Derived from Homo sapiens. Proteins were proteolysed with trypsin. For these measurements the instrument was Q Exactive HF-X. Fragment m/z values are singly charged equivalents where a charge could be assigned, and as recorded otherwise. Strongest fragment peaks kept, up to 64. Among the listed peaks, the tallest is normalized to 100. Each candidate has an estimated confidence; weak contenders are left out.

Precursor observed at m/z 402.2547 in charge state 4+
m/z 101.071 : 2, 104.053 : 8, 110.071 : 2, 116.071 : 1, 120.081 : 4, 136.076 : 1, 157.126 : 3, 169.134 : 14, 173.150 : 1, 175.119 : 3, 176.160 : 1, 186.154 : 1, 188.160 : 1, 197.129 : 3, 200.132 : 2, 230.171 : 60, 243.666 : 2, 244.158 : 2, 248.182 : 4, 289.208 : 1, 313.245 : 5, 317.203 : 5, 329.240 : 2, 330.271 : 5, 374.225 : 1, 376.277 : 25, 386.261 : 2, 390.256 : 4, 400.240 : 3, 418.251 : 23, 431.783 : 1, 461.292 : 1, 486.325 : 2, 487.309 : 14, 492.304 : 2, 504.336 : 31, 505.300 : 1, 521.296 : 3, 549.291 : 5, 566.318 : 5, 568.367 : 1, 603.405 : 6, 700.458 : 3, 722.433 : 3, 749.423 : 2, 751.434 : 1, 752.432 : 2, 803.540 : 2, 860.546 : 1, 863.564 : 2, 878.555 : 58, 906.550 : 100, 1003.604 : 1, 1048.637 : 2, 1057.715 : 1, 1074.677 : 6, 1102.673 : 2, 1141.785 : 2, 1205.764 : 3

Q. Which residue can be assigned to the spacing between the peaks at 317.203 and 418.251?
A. A residue mass of 101.048, that of threonine (T), matches the observed gap of 101.048.

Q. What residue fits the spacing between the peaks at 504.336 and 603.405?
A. It works out to 99.069, which fits valine (V) (residue mass 99.068).

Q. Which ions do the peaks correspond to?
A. y1 +K[TMT6plex] = 376.277 | y2 +Q = 504.336 | y3 +V = 603.405 | y4 +P = 700.458 | y5 +K[TMT6plex] = 1057.715 | b1 +[TMT6plex]-S = 317.203 | b2 +T = 418.251 | b3 +M = 549.291 | b4 +K[TMT6plex] = 906.550 | b5 +P = 1003.604 | b6 +V = 1102.673 | y2-H2O = 486.325 | y2-NH3 = 487.309 | y2-NH3++ = 244.158 | b2-H2O = 400.240 | a1 = 289.208 | a2 = 390.256 | a3 = 521.296 | a4 = 878.555 | a6 = 1074.677 | PV-CO internal = 169.134 | PV internal = 197.129 | imm Q = 101.071 | imm M = 104.053 | whole tag = 230.171

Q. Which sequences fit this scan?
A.
#1 [TMT6plex]-STMK[TMT6plex]PVQK[TMT6plex]	0.99

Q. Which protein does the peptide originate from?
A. Endoplasmic reticulum chaperone BiP (HSPA5, P11021), residues 337 to 344.